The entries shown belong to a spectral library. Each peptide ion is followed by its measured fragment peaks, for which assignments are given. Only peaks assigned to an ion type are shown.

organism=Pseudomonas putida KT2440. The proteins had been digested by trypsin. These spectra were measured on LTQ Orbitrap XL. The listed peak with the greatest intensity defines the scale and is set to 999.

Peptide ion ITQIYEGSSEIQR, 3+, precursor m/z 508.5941
136.0753: 999 (Imm-Y)
175.1184: 681 (y1)
187.1443: 266 (a2)
197.1284: 157 (b2-H2O)
230.1128: 265 (internal TQ)
303.1763: 301 (y2)
325.1879: 266 (b3-H2O)
343.1958: 403 (b3)
416.2625: 575 (y3)
456.2849: 139 (b4)
545.3062: 383 (y4)
591.2980: 144 (y10^2+)
632.3358: 798 (y5)
776.3889: 527 (y7)
Reliability: 99%

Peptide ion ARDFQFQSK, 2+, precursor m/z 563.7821
84.0447: 150 (Imm-Q-NH3)
84.0812: 461 (Imm-K-NH3)
101.0709: 280 (Imm-Q)
120.0807: 598 (Imm-F)
129.1021: 805 (y1-H2O)
130.0862: 229 (y1-NH3)
147.1123: 606 (y1)
216.1336: 137 (y2-H2O)
234.1441: 999 (y2)
554.7795: 68 (p-H2O^2+)
555.2711: 395 (p-NH3^2+)
618.2956: 752 (b5)
737.3660: 155 (a6)
765.3663: 594 (b6)
893.4258: 634 (b7)
980.4502: 61 (b8)
Reliability: 99%